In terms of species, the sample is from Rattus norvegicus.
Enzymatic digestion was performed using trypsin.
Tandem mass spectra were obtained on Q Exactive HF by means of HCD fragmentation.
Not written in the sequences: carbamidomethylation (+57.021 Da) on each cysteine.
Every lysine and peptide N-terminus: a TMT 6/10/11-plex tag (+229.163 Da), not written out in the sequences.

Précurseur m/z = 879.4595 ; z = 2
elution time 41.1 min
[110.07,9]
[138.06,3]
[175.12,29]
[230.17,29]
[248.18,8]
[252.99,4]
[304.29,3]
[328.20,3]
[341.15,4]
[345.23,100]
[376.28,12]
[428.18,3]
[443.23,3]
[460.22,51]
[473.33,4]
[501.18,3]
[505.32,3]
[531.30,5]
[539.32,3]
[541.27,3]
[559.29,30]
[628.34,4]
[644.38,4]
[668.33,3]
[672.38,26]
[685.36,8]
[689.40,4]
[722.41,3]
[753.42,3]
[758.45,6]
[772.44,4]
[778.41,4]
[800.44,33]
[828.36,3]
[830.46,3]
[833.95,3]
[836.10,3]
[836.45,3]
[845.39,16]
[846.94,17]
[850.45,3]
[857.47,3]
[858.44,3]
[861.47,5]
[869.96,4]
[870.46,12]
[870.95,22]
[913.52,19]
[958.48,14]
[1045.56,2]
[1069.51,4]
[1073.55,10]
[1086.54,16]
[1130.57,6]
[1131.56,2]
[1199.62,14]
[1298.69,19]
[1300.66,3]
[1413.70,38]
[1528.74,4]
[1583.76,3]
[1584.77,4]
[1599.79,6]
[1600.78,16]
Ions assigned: {"y1": 175.12, "whole tag": 230.17, "y3-NH3": 328.20, "internal GPAD": 341.15, "y3": 345.23, "y4-NH3": 443.23, "b2": 460.22, "b3": 559.29, "y6": 628.34, "a4": 644.38, "y7-NH3": 668.33, "b4": 672.38, "y7": 685.36, "a5": 772.44, "b5": 800.44, "y8-NH3": 828.36, "y8": 845.39, "parent-H2O 2+": 870.46, "parent-NH3 2+": 870.95, "b6": 913.52, "y9": 958.48, "a7": 1045.56, "y10-NH3": 1069.51, "b7": 1073.55, "y10": 1086.54, "b8": 1130.57, "y11": 1199.62, "y12": 1298.69, "b11": 1413.70}
Suggested sequence: DDVIQICGPADGIR (near certain, 99%)
Modifications: only the fixed ones
Species: Rattus norvegicus
Neutral mass: 1756.904 Da